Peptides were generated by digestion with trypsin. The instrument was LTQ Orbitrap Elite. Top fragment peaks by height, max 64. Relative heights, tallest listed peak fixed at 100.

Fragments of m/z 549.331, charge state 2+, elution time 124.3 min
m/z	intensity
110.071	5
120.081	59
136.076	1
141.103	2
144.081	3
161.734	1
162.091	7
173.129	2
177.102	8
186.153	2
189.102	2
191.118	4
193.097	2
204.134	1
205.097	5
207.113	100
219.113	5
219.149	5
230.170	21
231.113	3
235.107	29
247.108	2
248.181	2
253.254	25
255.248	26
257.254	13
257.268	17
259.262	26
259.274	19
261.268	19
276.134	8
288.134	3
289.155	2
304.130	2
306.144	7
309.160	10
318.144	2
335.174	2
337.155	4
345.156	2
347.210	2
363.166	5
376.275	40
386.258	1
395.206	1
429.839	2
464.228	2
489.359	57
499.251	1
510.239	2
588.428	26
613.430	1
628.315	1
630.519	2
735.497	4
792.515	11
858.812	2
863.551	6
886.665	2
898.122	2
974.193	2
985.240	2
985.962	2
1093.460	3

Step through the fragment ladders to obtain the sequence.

The precursor's neutral mass is 1096.647 Da, given m/z 549.331 and charge 2+.

The y-ion series, read from the C-terminus, with a start of 19.018 (water plus a proton):
y1 376.275: +357.257 = K(+229.16)
y2 489.359: +113.084 = L/I
y3 588.428: +99.069 = V
y4 735.497: +147.069 = F
y5 792.515: +57.018 = G
y6 863.551: +71.036 = A
What is left from the last y ion to MH+: 234.10 = perhaps A + Y, or F + S, or H + P (order unknown)

b ladder as read from the N-terminus, with a proton (1.007) as the base:
b2 235.107: +234.100 = perhaps A + Y, or F + S, or H + P (order unknown)
b3 306.144: +71.037 = A
b4 363.166: +57.022 = G
b5 510.239: +147.073 = F
From the last b ion to the whole peptide (MH+, less water): 569.41 = an unassigned stretch

Sequence with mass gaps: [234.100]AGFVLK[TMT6plex]. L = Leu or Ile.

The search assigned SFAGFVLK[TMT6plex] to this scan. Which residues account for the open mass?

The gap of 234.100 is SF, calculated 234.100.
Whole peptide: calculated 1096.648 Da, measured 1096.647.

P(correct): 99%
Peak assignments:
* 120.081 = immonium F
* 177.102 = int(GF-CO)
* 191.118 = int(FA-CO)
* 205.097 = int(GF)
* 207.113 = a2
* 219.113 = int(FA)
* 230.170 = cleaved tag
* 235.107 = b2
* 276.134 = int(FAG)
* 288.134 = b3-H2O
* 306.144 = b3
* 345.156 = b4-H2O
* 363.166 = b4
* 376.275 = y1
* 489.359 = y2
* 510.239 = b5
* 588.428 = y3
* 735.497 = y4
* 792.515 = y5
* 863.551 = y6